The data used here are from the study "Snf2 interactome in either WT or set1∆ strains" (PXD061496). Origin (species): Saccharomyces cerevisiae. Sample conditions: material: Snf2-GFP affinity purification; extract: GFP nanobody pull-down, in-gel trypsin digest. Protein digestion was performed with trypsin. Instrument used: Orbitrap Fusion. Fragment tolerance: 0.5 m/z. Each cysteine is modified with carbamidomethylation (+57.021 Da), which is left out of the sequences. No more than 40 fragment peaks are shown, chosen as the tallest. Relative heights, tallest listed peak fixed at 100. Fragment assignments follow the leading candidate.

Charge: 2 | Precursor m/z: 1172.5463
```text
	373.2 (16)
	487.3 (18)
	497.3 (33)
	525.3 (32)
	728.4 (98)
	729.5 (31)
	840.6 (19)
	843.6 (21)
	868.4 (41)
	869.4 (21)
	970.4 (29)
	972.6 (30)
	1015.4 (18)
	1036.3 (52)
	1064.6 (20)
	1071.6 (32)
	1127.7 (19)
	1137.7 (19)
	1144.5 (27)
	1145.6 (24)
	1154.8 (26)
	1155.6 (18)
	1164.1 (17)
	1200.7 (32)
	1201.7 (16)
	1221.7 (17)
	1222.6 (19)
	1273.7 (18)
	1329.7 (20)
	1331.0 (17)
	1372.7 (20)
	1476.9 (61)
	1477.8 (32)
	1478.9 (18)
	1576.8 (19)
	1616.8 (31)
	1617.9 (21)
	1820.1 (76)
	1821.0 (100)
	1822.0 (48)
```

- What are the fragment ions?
  373.2 is y3, 487.3 is y4, 728.4 is y6, 843.6 is y7, 972.6 is y8, 1071.6 is y9, 1200.7 is y10, 1329.7 is y11, 1476.9 is y12, 1820.1 is y15, 1036.3 is y17^2, 525.3 is b4, 868.4 is b7, 1015.4 is b8, 1144.5 is b9, 1273.7 is b10, 1372.7 is b11, 1616.8 is b13, 1127.7 is b9-NH3, 497.3 is a4, 840.6 is a7, 729.5 is y6 13C, 869.4 is b7 13C, 1145.6 is b9 13C, 1201.7 is y10 13C, 1477.8 is y12 13C, 1617.9 is b13 13C, 1821.0 is y15 13C

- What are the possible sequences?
  ICNHPFVFEEVEDQINPTR (high, 99%)

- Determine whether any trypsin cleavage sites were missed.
  There are none.

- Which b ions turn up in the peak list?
  b4, b7, b8, b9, b10, b11 and b13.

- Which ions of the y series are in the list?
  y3, y4, y6, y7, y8, y9, y10, y11, y12, y15 and y17.

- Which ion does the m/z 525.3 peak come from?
  The peak at m/z 525.3 belongs to b4, i.e. the first 4 residues (ICNH), charge 1+.